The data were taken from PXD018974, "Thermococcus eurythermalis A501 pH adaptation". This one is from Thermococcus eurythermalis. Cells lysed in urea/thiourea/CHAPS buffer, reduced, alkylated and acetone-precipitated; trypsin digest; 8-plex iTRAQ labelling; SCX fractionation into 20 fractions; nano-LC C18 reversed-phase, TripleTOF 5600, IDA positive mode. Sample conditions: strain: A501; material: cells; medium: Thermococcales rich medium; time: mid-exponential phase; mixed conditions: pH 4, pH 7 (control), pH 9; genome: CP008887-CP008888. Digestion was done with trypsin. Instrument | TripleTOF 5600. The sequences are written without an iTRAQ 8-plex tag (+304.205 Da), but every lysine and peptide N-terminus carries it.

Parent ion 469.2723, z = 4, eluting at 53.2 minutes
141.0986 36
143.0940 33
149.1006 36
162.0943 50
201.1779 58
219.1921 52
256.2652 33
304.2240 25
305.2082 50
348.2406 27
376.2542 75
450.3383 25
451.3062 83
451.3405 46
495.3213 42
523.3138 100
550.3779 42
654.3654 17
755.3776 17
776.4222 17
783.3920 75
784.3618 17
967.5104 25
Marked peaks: y1 (451.31); y2 (550.38); b1 (376.25); b2 (523.31); b3 (654.37); b4 (783.39); b6 (967.51); a2 (495.32); tag ion (305.21)
Sequence: AFMEIADELVK
Reliability: 0.90
Mods: only the fixed ones | Formula: C71[13C]14H140N18[15N]2O24S | Precursor mass error: +6.4 ppm | Intensity explained: 52% | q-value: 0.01 | Neutral mass: 1873.060 Da